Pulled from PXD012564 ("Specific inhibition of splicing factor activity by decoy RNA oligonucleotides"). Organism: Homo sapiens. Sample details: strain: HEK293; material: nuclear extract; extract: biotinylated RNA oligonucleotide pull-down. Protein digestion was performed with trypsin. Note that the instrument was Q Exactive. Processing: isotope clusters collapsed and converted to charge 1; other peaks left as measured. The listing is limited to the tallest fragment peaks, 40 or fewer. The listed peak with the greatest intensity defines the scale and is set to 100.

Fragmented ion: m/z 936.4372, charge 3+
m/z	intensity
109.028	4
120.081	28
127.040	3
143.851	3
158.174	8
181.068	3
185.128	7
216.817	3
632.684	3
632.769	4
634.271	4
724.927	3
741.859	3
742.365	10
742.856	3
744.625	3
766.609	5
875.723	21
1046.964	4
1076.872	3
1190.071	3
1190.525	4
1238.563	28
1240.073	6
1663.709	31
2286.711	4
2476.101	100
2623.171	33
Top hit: LAFPGETLSDIPC[Carbamidomethyl]KTEEEGVGC[Carbamidomethyl]GGAGR
Reliability: tentative
Fragment annotation:
109.028	4	n/a
120.081	28	imm(F)
127.040	3	n/a
143.851	3	n/a
158.174	8	n/a
181.068	3	n/a
185.128	7	b_2
216.817	3	n/a
632.684	3	n/a
632.769	4	n/a
634.271	4	y_7
724.927	3	n/a
741.859	3	n/a
742.365	10	n/a
742.856	3	n/a
744.625	3	n/a
766.609	5	n/a
875.723	21	n/a
1046.964	4	n/a
1076.872	3	n/a
1190.071	3	n/a
1190.525	4	n/a
1238.563	28	y_24(2+)
1240.073	6	n/a
1663.709	31	y_16
2286.711	4	n/a
2476.101	100	y_24
2623.171	33	y_25